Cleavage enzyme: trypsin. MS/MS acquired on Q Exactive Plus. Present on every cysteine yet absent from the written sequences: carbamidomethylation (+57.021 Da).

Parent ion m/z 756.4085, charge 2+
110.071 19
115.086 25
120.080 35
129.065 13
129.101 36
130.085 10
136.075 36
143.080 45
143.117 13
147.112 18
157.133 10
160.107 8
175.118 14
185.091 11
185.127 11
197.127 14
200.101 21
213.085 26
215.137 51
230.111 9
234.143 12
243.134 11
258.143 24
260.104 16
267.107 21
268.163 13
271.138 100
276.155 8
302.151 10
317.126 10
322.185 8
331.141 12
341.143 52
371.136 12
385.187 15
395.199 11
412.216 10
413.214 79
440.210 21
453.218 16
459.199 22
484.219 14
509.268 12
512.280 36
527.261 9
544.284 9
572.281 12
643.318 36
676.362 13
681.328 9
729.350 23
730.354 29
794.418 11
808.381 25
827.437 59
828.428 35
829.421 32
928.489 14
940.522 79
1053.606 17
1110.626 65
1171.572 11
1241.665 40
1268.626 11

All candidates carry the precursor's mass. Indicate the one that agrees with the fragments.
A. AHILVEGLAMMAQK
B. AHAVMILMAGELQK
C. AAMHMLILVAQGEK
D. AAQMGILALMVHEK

AAQMGILALMVHEK, candidate D.

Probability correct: 99%
Assigned peaks: 110.071 is Imm-H, 115.086 is a2, 129.101 is y1-H2O, 130.085 is y1-NH3, 143.080 is b2, 147.112 is y1, 157.133 is int(LA-CO), 185.127 is int(LA), 200.101 is int(AQ), 258.143 is y2-H2O, 260.104 is int(QM), 267.107 is int(HE), 271.138 is b3, 276.155 is y2, 302.151 is int(MGI), 317.126 is int(QMG), 331.141 is int(AQM), 395.199 is y3-H2O, 413.214 is y3, 459.199 is b5, 512.280 is y4, 544.284 is a6, 572.281 is b6, 643.318 is y5, 676.362 is y12-H2O 2+, 827.437 is y7, 940.522 is y8, 1053.606 is y9, 1110.626 is y10, 1241.665 is y11